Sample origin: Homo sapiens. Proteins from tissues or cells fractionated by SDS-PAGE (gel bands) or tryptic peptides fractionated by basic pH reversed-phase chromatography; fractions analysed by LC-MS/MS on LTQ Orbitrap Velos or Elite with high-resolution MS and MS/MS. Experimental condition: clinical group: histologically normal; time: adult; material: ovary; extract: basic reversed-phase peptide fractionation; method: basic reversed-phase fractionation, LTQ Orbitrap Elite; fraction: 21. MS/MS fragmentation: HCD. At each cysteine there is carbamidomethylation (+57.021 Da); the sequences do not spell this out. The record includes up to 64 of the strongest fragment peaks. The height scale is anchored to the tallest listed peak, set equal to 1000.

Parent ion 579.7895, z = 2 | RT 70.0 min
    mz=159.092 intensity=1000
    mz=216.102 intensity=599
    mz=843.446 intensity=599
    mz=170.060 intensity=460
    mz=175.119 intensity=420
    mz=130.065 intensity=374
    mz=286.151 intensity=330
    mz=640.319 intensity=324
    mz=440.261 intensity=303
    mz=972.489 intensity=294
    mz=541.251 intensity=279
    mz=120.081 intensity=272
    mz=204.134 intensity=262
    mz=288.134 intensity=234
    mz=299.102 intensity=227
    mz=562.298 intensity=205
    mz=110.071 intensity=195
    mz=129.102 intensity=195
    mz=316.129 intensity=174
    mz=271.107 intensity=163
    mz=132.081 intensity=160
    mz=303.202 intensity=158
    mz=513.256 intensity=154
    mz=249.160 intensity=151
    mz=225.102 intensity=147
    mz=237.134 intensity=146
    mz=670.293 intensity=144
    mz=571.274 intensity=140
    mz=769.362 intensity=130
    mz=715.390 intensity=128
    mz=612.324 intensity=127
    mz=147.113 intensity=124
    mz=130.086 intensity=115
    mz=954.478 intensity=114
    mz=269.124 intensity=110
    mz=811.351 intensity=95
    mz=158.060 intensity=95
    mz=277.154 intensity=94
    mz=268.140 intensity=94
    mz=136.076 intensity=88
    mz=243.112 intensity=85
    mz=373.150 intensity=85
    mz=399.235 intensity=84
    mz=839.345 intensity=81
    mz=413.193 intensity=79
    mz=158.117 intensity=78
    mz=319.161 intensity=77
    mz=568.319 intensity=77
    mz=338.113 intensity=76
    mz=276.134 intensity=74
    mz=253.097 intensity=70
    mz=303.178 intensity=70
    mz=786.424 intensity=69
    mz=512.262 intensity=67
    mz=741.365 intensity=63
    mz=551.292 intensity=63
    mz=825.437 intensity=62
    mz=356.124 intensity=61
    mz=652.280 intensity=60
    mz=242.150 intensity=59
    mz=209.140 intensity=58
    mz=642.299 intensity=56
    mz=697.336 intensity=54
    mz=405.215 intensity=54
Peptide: WEGAFQHVGK (very strong, 99%)
Modified residues: none
Formula: C54H75N15O14
Calculated mass: 1157.5618 Da
Bonds covered: 9 of 9
Protein: Elongation factor 1-gamma (EEF1G, P26641)
Residues: 419-428
Protein's organism: Homo sapiens
Precursor neutral mass: 1157.564 Da
Annotated peaks: 159.092 immonium W | 843.446 y8 | 440.261 y4 | 972.489 y9 | 120.081 immonium F | 204.134 y2 | 288.134 a2 | 110.071 immonium H | 129.102 y1-H2O | 316.129 b2 | 303.202 y3 | 237.134 internal-HV | 571.274 precursor-NH3^2+ | 715.390 y6 | 147.113 y1 | 130.086 y1-NH3 | 954.478 y9-H2O | 373.150 b3 | 839.345 b7-NH3 | 413.193 internal-FQH | 568.319 y5 | 276.134 internal-FQ | 786.424 y7 | 512.262 internal-FQHV | 551.292 y5-NH3 | 209.140 internal-HV-CO